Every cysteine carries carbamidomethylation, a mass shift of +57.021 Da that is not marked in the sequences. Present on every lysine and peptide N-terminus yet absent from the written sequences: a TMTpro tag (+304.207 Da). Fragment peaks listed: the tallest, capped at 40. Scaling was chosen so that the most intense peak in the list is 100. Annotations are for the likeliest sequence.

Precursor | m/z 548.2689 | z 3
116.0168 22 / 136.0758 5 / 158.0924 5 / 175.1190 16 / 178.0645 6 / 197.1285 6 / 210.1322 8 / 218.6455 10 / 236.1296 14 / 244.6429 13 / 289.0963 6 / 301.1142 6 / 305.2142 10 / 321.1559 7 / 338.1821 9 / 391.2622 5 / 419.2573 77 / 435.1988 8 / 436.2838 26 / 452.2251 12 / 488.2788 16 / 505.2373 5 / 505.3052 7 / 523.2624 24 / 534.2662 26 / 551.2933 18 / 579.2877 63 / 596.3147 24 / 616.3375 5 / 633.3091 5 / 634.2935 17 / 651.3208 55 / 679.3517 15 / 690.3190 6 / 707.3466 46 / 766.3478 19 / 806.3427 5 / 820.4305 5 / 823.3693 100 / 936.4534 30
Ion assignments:
* 175.12 = y1+
* 338.18 = y2+
* 452.23 = y3+
* 523.26 = y4+
* 651.32 = y5+
* 766.35 = y6+
* 823.37 = y7+
* 936.45 = y8+
* 419.26 = b1+
* 579.29 = b2+
* 707.35 = b3+
* 820.43 = b4+
* 158.09 = y1-NH3+
* 321.16 = y2-NH3+
* 435.20 = y3-NH3+
* 634.29 = y5-NH3+
* 806.34 = y7-NH3+
* 690.32 = b3-NH3+
* 391.26 = a1+
* 551.29 = a2+
* 679.35 = a3+
* 289.10 = internal CQ
* 301.11 = internal GDQ
* 136.08 = imm Y
* 305.21 = tag ion
Potential peptides:
#1 NCQLGDQANYR (confidence 0.99)
Mods: only the fixed ones
Formula: C61[13C]7H108N20[15N]2O23S
Monoisotopic mass: 1641.7854 Da
Precursor error: -0.3 ppm
Bond coverage: 10 of 10
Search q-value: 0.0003
Order not shown by the fragments: none

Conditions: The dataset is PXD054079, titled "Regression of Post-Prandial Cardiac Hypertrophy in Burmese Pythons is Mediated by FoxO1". Species sampled: Python bivittatus. Peptides were produced with trypsin as the protease. Note that the instrument was Q Exactive HF-X. The software merged each recognised isotope cluster into one peak at charge 1.